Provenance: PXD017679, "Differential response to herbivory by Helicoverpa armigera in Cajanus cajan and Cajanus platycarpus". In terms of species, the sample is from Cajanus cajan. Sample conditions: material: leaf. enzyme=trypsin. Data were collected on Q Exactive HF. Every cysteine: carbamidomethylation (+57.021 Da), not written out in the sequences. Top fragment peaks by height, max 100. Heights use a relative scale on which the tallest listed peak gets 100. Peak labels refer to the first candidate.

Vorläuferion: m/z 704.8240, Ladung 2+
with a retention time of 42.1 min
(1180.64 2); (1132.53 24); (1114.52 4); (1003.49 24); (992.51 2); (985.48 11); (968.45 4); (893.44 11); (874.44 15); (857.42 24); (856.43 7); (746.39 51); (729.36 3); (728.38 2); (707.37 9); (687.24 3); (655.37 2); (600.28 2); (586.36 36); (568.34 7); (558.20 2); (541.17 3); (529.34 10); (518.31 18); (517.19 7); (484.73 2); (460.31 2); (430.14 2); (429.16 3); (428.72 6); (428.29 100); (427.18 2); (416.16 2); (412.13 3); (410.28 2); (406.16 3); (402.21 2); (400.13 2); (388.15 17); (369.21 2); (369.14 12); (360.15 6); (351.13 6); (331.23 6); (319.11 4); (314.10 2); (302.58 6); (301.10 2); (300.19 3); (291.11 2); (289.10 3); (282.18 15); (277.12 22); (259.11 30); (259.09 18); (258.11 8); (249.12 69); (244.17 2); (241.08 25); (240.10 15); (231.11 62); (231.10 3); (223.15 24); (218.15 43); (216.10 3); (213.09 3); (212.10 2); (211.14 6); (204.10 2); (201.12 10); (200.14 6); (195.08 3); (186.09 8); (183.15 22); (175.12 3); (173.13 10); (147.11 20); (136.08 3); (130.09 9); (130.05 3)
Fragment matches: 147.11 (y1+ +K); 218.15 (y2+ +A); 331.23 (y3+ +I); 428.29 (y4+ +P); 529.34 (y5+ +T); 586.36 (y6+ +G); 746.39 (y7+ +C); 874.44 (y8+ +Q); 1003.49 (y9+ +E); 1132.53 (y10+ +E); 277.12 (b2+ +EF); 406.16 (b3+ +E); 130.09 (y1-NH3+); 200.14 (y2-H2O+); 201.12 (y2-NH3+); 410.28 (y4-H2O+); 568.34 (y6-H2O+); 728.38 (y7-H2O+); 729.36 (y7-NH3+); 856.43 (y8-H2O+); 857.42 (y8-NH3+); 428.72 (y8-H2O++); 985.48 (y9-H2O+); 1114.52 (y10-H2O+); 259.11 (b2-H2O+); 388.15 (b3-H2O+); 517.19 (b4-H2O+); 249.12 (a2+); 183.15 (internal PI-CO); 211.14 (internal PI); 231.10 (internal EE-CO); 240.10 (internal EQ-H2O); 241.08 (internal EE-H2O); 258.11 (internal EQ); 259.09 (internal EE); 282.18 (internal PIA); 289.10 (internal QC); 301.10 (internal CGT-H2O); 319.11 (internal CGT); 369.21 (internal GTPI); 416.16 (internal CGTP)
Candidate: EFEEQCGTPIAK
Confidence: 99%
Theoretical neutral mass: 1407.6340 Da
Share of listed intensity explained: 74%
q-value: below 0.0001